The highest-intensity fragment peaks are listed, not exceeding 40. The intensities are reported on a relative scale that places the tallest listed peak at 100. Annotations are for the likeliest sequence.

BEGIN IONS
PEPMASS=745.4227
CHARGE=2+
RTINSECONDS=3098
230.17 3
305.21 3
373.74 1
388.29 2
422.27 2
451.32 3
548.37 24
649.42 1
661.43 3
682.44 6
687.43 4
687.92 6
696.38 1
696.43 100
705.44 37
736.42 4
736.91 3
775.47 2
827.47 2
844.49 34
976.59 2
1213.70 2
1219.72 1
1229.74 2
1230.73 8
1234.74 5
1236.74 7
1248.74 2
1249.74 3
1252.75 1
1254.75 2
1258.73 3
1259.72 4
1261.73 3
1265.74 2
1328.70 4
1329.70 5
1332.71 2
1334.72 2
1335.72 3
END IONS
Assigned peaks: [(451.32, "y1"), (548.37, "y2"), (661.43, "b3"), (775.47, "b4"), (844.49, "b5-H3PO4"), (696.43, "p-H3PO4++"), (736.42, "p-H2O++"), (736.91, "p-NH3++"), (305.21, "intact tag")]
Rank 1: (tmtpro)-SLRNS(ph)PK(tmtpro) [0.99]
Molecular formula: C49[13C]14H111N14[15N]4O20P | Mass error: -0.2 ppm | Explained intensity: 57% | Cleavages seen: 4 of 6 | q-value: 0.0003 | From protein: BRD4-interacting chromatin-remodeling complex-associated protein-like (BICRAL, Q6AI39) | Species: Homo sapiens | Observed mass: 1488.831 Da

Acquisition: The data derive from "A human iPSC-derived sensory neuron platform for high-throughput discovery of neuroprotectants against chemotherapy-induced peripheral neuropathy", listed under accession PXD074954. The origin of the sample is Homo sapiens. Sample conditions: run type: fraction series; extract: Fe-NTA phosphopeptide enrichment; fraction: 9. Digestion of the proteins employed trypsin. The peptide ions were fragmented by HCD; the mass spectrometer was Orbitrap Ascend.